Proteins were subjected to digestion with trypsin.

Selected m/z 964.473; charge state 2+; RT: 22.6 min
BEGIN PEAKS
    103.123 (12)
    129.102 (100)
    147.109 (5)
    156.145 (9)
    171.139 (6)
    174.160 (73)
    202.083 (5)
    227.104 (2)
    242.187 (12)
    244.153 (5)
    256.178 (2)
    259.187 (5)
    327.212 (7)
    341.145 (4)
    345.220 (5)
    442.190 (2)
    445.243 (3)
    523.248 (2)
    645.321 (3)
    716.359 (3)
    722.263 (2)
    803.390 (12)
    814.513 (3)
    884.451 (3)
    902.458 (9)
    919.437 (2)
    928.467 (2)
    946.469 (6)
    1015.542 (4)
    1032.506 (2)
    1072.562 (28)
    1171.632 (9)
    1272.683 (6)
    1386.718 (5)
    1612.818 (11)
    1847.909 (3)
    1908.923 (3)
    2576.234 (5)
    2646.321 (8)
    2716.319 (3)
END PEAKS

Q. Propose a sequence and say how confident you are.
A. NSNPENTVGLVSAAESNPK
Confidence: 0.99

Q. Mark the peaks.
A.
445.243 → y4
645.321 → y6
716.359 → y7
803.390 → y8
902.458 → y9
1015.542 → y10
1072.562 → y11
1171.632 → y12
1272.683 → y13
1386.718 → y14
1612.818 → y16
202.083 → b2
129.102 → y1-H2O
884.451 → y9-H2O
341.145 → int(NPE)
442.190 → int(PENT)

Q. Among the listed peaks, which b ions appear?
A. b2.

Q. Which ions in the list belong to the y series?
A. y4, y6, y7, y8, y9, y10, y11, y12, y13, y14 and y16.

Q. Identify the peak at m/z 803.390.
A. mz=803.390; ion=y8; description=the last 8 residues (SAAESNPK), charge 1+

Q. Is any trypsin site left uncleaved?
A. None present.